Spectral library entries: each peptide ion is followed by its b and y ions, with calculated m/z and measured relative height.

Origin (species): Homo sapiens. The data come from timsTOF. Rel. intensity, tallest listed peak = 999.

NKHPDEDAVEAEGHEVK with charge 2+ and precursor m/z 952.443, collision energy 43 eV
1524.68 [203] y14
1006.46 [479] b9
997.49 [292] y9
569.30 [463] y5
512.28 [447] y4
380.20 [999] b3
243.15 [617] b2

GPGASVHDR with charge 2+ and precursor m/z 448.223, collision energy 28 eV
838.42 [154] y8
741.36 [999] y7
721.33 [229] b8
684.34 [539] y6
613.31 [624] y5
526.27 [151] y4
427.20 [349] y3
370.17 [146] b5
290.15 [127] y2
283.14 [214] b4
212.10 [166] b3

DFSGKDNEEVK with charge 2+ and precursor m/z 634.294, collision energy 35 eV
1022.41 [999] b9
1005.48 [185] y9
918.45 [348] y8
861.43 [471] y7
733.34 [382] y6
650.28 [253] b6
618.31 [281] y5
375.22 [51] y3

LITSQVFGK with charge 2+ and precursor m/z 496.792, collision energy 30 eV
879.49 [551] y8
766.41 [999] y7
665.36 [258] y6
450.27 [379] y4
351.20 [505] y3

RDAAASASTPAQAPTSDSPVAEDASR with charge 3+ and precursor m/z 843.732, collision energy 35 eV
1402.64 [422] y14
1198.58 [185] b13
1134.52 [377] b24 2+
1133.51 [333] y11
1046.47 [607] y10
979.46 [444] y20 2+
849.90 [555] y17 2+
844.42 [429] y8
831.40 [437] b9
730.35 [148] b8
701.83 [584] y14 2+
666.31 [429] y13 2+
599.79 [548] b13 2+
577.26 [400] y5
564.28 [999] b12 2+
485.25 [437] b5
448.22 [363] y4

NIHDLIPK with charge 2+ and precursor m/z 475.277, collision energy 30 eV
803.44 [49] b7
722.42 [486] y6
706.39 [284] b6
593.30 [999] b5
480.22 [229] b4
365.19 [672] b3
244.17 [404] y2

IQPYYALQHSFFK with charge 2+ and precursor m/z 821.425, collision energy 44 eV
1400.70 [999] y11
1140.58 [571] y9
793.40 [699] y6
665.34 [985] y5
528.28 [871] y4

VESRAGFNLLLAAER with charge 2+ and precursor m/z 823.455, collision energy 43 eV
1087.59 [552] b10
974.51 [917] b9
861.42 [823] b8
785.49 [999] y7
747.38 [681] b7
672.40 [588] y6
559.32 [928] y5
543.29 [552] b5

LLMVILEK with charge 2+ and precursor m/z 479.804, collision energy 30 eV
845.52 [166] y7
732.43 [391] y6
601.39 [233] y5
502.32 [500] y4
457.28 [441] b4
389.24 [999] y3
276.16 [466] y2

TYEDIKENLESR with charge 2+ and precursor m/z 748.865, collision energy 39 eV
1232.61 [327] y10
1103.57 [363] y9
988.54 [749] y8
879.41 [339] b7
875.46 [761] y7
750.37 [660] b6
747.36 [999] y6
622.27 [65] b5
618.32 [303] y5
509.19 [958] b4
504.28 [262] y4
394.16 [303] b3
391.19 [613] y3
265.12 [357] b2
262.15 [309] y2